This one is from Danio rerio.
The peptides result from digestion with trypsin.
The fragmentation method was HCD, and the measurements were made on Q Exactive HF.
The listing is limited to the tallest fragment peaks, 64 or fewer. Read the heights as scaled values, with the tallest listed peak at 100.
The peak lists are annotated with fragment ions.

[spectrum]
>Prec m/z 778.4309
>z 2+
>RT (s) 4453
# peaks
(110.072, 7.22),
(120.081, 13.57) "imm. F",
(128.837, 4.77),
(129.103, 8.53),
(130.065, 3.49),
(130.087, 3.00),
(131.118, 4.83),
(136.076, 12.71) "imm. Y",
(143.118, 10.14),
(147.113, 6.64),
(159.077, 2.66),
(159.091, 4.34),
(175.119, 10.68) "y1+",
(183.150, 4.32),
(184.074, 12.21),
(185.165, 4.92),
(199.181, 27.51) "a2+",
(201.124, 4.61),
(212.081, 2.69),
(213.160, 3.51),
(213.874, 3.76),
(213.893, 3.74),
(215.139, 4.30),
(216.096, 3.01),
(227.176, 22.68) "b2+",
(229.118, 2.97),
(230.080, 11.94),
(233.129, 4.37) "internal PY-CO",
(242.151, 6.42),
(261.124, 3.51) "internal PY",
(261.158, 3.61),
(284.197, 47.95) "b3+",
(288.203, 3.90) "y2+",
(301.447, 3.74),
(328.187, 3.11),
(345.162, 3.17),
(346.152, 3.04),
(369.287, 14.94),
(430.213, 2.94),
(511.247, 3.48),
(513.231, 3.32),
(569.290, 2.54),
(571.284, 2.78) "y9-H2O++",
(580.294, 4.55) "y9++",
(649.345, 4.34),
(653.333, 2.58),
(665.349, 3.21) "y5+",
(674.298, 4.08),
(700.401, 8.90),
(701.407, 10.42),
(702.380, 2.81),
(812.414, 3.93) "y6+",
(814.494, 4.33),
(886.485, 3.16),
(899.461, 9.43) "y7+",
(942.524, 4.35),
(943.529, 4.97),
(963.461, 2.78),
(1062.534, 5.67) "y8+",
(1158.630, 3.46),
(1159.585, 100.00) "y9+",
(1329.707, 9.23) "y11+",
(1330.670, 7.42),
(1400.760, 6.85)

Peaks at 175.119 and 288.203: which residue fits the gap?
Gap of 113.084 observed, consistent with residue mass 113.084 for leucine or isoleucine (L/I).

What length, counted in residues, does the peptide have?
It has 13 residues.

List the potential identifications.
LIGIPYSFTFELR (99%)

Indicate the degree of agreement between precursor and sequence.
A theoretical m/z of 778.4296 puts the error at +1.7 ppm.

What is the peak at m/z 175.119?
The ion at m/z 175.119 is y1+, corresponding to the last residue (R), charge 1+.

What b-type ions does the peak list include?
b2 and b3.

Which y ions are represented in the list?
y1, y2, y5, y6, y7, y8, y9 and y11.